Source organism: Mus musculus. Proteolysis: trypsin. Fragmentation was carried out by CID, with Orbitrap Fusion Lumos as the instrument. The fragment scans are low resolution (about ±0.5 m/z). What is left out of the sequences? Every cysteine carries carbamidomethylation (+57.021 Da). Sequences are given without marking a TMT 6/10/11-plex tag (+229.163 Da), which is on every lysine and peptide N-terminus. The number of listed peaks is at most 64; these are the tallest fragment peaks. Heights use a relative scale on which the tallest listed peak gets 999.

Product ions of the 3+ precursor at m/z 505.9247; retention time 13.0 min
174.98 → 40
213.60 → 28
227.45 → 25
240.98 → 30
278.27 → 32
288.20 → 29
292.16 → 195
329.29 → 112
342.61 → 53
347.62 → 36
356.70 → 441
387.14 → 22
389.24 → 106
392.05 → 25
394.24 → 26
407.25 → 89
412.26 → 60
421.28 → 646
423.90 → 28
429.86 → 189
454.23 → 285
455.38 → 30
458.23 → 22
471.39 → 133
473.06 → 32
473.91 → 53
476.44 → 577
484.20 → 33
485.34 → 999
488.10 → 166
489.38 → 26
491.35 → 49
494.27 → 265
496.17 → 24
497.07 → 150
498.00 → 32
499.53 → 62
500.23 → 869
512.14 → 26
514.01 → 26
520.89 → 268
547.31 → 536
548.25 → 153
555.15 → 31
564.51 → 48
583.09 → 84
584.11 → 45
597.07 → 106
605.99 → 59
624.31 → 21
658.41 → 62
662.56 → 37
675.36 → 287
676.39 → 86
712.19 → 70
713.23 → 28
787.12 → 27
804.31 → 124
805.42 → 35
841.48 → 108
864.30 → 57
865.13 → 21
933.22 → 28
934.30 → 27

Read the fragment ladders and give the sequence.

The neutral mass is 1514.752 Da for the 3+ precursor at m/z 505.9247.

From the C-terminus, the y series, with water plus one proton (19.018) as its origin:
y1 174.98: +155.96 = R
y2 288.20: +113.22 = L/I
y3 389.24: +101.04 = T
y4 476.44: +87.20 = S
y5 547.31: +70.87 = A
y6 675.36: +128.05 = Q
y7 804.31: +128.95 = E
Gap between the last y ion and the whole peptide (MH+): 711.45 = a gap (residues unknown)

The b ions, taken from the N-terminus, build up from a proton (1.007):
b2 454.23: +453.22 = perhaps H + S, after taking off the terminal +229.16 (order unknown)
b3 583.09: +128.86 = E
b4 712.19: +129.10 = E
b5 841.48: +129.29 = E

That gives (453.22 Da)EEEQASTLR; these steps do not settle the rest. L is written for L/I.

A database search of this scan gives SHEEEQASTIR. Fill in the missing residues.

453.22 = [TMT6plex]-SH (calculated 453.254)
Peptide mass: 1514.753 Da (calculated).

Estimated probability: 99%
Assignments:
174.98 y1
288.20 y2
292.16 b3^2+
329.29 y6-H2O^2+
356.70 b4^2+
389.24 y3
421.28 b5^2+
454.23 b2
455.38 b2 M+1
476.44 y4
485.34 b6^2+
500.23 prec-H2O^3+
520.89 b7^2+
547.31 y5
548.25 y5 M+1
583.09 b3
675.36 y6
676.39 y6 M+1
712.19 b4
713.23 b4 M+1
804.31 y7
805.42 y7 M+1
841.48 b5